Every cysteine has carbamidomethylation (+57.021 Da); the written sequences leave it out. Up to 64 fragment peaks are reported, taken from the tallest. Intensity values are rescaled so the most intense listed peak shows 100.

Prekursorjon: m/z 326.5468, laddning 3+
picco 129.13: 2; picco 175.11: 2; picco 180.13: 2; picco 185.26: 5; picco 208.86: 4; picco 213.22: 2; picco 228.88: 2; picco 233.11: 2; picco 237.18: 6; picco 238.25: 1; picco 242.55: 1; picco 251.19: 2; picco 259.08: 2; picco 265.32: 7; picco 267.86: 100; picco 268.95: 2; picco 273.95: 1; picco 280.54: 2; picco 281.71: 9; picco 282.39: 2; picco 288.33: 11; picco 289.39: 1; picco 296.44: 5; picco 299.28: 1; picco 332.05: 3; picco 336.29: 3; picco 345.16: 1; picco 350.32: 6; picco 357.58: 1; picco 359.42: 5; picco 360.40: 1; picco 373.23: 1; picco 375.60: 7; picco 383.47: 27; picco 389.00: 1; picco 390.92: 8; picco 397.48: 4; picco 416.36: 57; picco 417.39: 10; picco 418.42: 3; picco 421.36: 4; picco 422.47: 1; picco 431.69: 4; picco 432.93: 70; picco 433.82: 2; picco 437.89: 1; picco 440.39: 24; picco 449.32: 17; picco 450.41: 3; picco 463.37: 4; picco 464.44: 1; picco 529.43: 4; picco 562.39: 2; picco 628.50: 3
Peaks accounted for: 288.33 y2 +LR, 359.42 y3 +A, 416.36 y4 +G, 208.86 y4 2+, 529.43 y5 +I, 265.32 y5 2+, 628.50 y6 +V, 383.47 y7 2+ +H, 432.93 y8 2+ +V, 350.32 b3 +LVH, 449.32 b4 +V, 562.39 b5 +I, 281.71 b5 2+, 185.26 a2, 360.40 y3 13C, 417.39 y4 13C, 450.41 b4 13C
ID: LVHVIGALR
Reliability: 99%
Modifications: none
Elemental formula: C45H80N14O10
Monoisotopic mass: 976.6182 Da
Error: +0.4 ppm
Source protein: Transmembrane protein 43 (TMEM43, A0AAA9S182)
Residues: 88-96
Neutral mass: 976.619 Da

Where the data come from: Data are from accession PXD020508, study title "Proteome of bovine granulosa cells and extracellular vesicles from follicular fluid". The sample was sourced from Bos taurus. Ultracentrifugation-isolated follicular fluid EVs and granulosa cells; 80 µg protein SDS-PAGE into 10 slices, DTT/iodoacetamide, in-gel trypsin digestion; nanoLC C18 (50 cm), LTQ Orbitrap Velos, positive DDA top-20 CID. Peptides were produced with trypsin as the protease. Instrument = LTQ Orbitrap Velos. Fragment masses are of low resolution, good to about 0.5 m/z.